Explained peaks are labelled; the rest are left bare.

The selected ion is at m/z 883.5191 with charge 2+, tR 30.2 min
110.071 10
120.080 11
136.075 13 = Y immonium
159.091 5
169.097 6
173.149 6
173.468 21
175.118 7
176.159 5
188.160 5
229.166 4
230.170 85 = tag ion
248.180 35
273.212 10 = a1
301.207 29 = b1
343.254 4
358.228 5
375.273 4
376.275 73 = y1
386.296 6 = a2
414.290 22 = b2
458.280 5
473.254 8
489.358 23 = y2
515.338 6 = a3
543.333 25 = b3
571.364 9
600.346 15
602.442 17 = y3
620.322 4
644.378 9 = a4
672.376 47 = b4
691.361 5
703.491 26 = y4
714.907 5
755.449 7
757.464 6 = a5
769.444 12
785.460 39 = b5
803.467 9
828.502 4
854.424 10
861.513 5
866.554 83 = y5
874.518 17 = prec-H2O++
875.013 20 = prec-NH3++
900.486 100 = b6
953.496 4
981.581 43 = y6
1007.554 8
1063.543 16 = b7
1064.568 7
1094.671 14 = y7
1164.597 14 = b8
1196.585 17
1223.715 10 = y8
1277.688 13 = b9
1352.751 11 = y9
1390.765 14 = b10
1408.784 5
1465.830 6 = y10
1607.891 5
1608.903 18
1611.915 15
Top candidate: [TMT6plex]-ALEELN[Deamidated]YTLIK[TMT6plex]
Estimated confidence: 0.99
Mass error: -2.4 ppm | Bond coverage: 10 of 10 | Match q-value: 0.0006 | From protein: Polyadenylate-binding protein (CTHT_0042990, G0SAP2)

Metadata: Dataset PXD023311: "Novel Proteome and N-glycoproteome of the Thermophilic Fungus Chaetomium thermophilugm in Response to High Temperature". The biological source of the sample is Thermochaetoides thermophila. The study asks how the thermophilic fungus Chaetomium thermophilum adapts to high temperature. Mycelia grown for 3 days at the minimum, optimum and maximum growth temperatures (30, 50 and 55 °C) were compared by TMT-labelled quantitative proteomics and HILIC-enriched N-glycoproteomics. Experimental condition: strain: CGMCC 3.17990; material: mycelium; medium: CCM medium; time: 3 days growth; temperature: 30, 50 and 55 °C mixed in one TMT set; fraction: 16. Protease used: trypsin. Fragment spectra were generated by HCD and measured on Q Exactive Plus.